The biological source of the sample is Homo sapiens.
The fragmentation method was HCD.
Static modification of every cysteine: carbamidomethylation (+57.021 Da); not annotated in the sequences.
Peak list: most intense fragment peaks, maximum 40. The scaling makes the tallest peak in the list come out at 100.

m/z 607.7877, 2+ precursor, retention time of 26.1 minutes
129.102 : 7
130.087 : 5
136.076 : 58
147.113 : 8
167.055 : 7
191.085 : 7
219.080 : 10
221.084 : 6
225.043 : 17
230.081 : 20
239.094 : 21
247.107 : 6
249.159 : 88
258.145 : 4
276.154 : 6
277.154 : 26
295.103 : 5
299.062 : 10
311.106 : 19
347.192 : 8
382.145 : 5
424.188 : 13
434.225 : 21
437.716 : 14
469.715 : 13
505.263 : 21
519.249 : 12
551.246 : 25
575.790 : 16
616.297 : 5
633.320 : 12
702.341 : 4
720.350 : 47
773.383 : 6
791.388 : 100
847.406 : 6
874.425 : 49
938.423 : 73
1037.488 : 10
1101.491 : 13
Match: IYM[Oxidation]ASQASAEK (confidence 99%)
Elemental formula: C51H83N13O19S | Theoretical neutral mass: 1213.5649 Da | Bonds covered: 10 of 10 | Neutral mass: 1213.561 Da
Ions assigned:
129.102 : 7 "y1-H2O"
130.087 : 5 "y1-NH3"
136.076 : 58 "Y immonium"
147.113 : 8 "y1"
167.055 : 7 "?"
191.085 : 7 "int. M[Oxidation]A-CO"
219.080 : 10 "int. M[Oxidation]A"
221.084 : 6 "?"
225.043 : 17 "?"
230.081 : 20 "?"
239.094 : 21 "?"
247.107 : 6 "?"
249.159 : 88 "a2"
258.145 : 4 "y2-H2O"
276.154 : 6 "y2"
277.154 : 26 "b2"
295.103 : 5 "?"
299.062 : 10 "?"
311.106 : 19 "int. YM[Oxidation]"
347.192 : 8 "y3"
382.145 : 5 "int. YM[Oxidation]A"
424.188 : 13 "b3"
434.225 : 21 "y4"
437.716 : 14 "y9-CH4SO++"
469.715 : 13 "y9++"
505.263 : 21 "y5"
519.249 : 12 "y10-CH4SO++"
551.246 : 25 "y10++"
575.790 : 16 "p-CH4SO++"
616.297 : 5 "y6-NH3"
633.320 : 12 "y6"
702.341 : 4 "y7-H2O"
720.350 : 47 "y7"
773.383 : 6 "y8-H2O"
791.388 : 100 "y8"
847.406 : 6 "?"
874.425 : 49 "y9-CH4SO"
938.423 : 73 "y9"
1037.488 : 10 "y10-CH4SO"
1101.491 : 13 "y10"